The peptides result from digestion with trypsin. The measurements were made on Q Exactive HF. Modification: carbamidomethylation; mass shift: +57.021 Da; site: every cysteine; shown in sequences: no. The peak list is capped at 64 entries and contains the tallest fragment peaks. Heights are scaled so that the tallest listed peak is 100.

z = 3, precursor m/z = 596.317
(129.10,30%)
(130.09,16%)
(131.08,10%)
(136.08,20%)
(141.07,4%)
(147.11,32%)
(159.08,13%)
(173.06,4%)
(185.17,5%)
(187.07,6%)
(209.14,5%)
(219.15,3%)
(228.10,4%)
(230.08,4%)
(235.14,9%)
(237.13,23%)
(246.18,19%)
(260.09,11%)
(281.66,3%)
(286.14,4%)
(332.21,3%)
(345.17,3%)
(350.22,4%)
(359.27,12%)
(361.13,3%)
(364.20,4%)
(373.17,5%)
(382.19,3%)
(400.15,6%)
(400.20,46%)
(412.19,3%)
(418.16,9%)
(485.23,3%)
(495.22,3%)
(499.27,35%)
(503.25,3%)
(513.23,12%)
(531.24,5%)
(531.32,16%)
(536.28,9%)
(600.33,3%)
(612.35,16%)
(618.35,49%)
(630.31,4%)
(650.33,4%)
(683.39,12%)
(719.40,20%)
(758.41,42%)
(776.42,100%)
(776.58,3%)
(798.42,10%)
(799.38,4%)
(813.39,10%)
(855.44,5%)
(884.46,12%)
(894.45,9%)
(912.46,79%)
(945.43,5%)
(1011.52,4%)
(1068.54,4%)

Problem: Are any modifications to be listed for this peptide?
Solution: No reportable modification.

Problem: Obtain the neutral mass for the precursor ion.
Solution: The neutral mass is 1785.929 Da, from (m/z − 1.00728) × 3.

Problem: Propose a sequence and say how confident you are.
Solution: YVHVIADGGVGTSGDIVK [99%]

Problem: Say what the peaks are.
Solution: 129.10 -> y1-H2O | 130.09 -> y1-NH3 | 131.08 -> internal GT-CO | 136.08 -> imm. Y | 141.07 -> internal GT-H2O | 147.11 -> y1 | 159.08 -> internal GT | 173.06 -> internal DG | 187.07 -> internal AD | 209.14 -> internal VH-CO | 230.08 -> internal DGG | 235.14 -> a2 | 237.13 -> internal VH | 246.18 -> y2 | 260.09 -> internal SGD | 286.14 -> internal GDI | 345.17 -> internal VGTS | 350.22 -> internal HVI | 359.27 -> y3 | 361.13 -> internal TSGD | 373.17 -> internal SGDI | 382.19 -> b3-H2O | 400.20 -> b3 | 499.27 -> b4 | 531.32 -> y5 | 600.33 -> y6-H2O | 612.35 -> b5 | 618.35 -> y6 | 683.39 -> b6 | 719.40 -> y7 | 758.41 -> y8-H2O | 776.42 -> y8 | 798.42 -> b7 | 855.44 -> b8 | 884.46 -> a9 | 894.45 -> b9-H2O | 912.46 -> b9 | 1011.52 -> b10 | 1068.54 -> b11